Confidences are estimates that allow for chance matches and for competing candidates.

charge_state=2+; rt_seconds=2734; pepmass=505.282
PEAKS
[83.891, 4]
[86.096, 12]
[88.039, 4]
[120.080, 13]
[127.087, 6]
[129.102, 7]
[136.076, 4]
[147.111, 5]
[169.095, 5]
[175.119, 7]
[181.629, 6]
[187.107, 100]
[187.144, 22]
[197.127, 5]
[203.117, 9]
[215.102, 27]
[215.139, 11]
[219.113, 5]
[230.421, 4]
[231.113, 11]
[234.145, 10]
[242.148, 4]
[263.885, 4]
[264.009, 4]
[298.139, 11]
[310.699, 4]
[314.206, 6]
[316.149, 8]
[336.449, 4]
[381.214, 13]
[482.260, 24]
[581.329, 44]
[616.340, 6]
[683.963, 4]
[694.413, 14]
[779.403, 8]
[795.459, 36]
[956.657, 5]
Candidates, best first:
* DVTIVTFSK, 99%
Mods: none
Molecular formula: C46H76N10O15
Calculated monoisotopic mass: 1008.5492 Da
Explained intensity: 78%
Bonds covered: 7 of 8
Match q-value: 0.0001
Peak annotations: 86.096 -> imm. L/I, 88.039 -> a1, 120.080 -> imm. F, 129.102 -> y1-H2O, 147.111 -> y1, 187.107 -> a2, 187.144 -> internal TI-CO, 197.127 -> internal TI-H2O, 215.102 -> b2, 215.139 -> internal TI, 234.145 -> y2, 298.139 -> b3-H2O, 314.206 -> internal VTI, 316.149 -> b3, 381.214 -> y3, 482.260 -> y4, 581.329 -> y5, 694.413 -> y6, 795.459 -> y7

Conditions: Sample origin: Arabidopsis thaliana. Sample conditions: material: seedlings; time: 1 week old; genotype: wild type; treatment: GFP-Trap pull-down; extract: GFP-Trap immunoprecipitate, on-bead digest. Digest: trypsin. Peptides were fragmented with HCD and the spectra were recorded on Orbitrap Eclipse.